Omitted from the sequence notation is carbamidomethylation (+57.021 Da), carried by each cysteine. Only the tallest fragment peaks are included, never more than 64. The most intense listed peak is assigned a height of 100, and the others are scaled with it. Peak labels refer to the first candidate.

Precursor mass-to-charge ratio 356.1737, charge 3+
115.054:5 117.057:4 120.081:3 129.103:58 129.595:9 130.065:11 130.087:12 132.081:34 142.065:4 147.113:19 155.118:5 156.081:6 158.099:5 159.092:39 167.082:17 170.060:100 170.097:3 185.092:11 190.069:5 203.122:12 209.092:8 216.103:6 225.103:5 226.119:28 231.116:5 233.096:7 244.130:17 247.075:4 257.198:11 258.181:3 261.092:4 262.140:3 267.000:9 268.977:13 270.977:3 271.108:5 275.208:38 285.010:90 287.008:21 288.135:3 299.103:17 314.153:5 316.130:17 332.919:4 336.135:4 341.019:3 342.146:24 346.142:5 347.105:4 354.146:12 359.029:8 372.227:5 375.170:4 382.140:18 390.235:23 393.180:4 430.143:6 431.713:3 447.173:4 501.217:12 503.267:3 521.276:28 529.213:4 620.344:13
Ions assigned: y1-H2O 129.10, y2-NH3++ 129.60, y1-NH3 130.09, y1 147.11, immonium W 159.09, y2-H2O 257.20, y2-NH3 258.18, y2 275.21, a2 288.14, b2 316.13, int VMD 346.14, y3-H2O 372.23, int MDK 375.17, y3 390.24, y7-H2O++ 431.71, b3 447.17, y4-H2O 503.27, y4 521.28, y5 620.34
Call: WEMVMDKK (almost certain)
Calculated monoisotopic mass: 1065.4987 Da; Mass error: +0.5 ppm; Bond coverage: 6 of 7; Observed mass: 1065.499 Da; Residues the ladder does not order: W1-E2

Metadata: The sample is from Homo sapiens. Proteins were cut into peptides with trypsin. MS/MS fragmentation: HCD.